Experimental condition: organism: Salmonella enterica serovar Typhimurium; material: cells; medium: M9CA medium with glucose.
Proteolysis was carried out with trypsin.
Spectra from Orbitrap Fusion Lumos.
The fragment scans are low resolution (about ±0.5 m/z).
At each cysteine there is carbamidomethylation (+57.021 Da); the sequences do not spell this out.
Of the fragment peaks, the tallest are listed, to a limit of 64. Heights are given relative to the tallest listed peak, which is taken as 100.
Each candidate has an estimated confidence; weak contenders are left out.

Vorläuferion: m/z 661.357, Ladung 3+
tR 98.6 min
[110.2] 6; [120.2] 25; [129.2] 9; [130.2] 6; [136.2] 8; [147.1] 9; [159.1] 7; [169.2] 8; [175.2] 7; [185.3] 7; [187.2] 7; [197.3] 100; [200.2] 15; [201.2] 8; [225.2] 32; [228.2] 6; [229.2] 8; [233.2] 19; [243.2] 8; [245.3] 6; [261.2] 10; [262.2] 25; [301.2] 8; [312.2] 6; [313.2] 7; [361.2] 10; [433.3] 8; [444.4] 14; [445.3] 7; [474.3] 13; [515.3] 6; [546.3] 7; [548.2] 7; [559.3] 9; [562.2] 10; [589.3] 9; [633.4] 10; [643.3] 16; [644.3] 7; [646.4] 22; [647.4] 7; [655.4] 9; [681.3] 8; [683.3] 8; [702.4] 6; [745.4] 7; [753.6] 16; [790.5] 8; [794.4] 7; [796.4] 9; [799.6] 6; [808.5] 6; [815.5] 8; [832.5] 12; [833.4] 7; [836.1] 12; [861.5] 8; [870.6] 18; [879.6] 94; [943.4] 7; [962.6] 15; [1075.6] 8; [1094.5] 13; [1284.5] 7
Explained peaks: y1+ +K at 147.1 | y2+ +D at 262.2 | y3+ +V at 361.2 | y4+ +L at 474.3 | y5+ +D at 589.3 | y6+ +L at 702.4 | y7+ +L at 815.5 | y8+ +F at 962.6 | y9+ +L at 1075.6 | y15++ at 836.1 | y16++ +S at 879.6 | b2+ +(+26.02)-VV at 225.2 | b3+ +S at 312.2 | y1-H2O+ at 129.2 | y16-H2O++ at 870.6 | a2+ at 197.3 | Imm-H at 110.2 | Imm-F at 120.2
Candidate peptides: {"(+26.02)-VVSGGTENHLFLLDLVDK": 0.85, "anything else": 0.15}
Mods: an acetaldehyde adduct on the N-terminus
Theoretical neutral mass: 1981.0520 Da
Observed mass: 1981.049 Da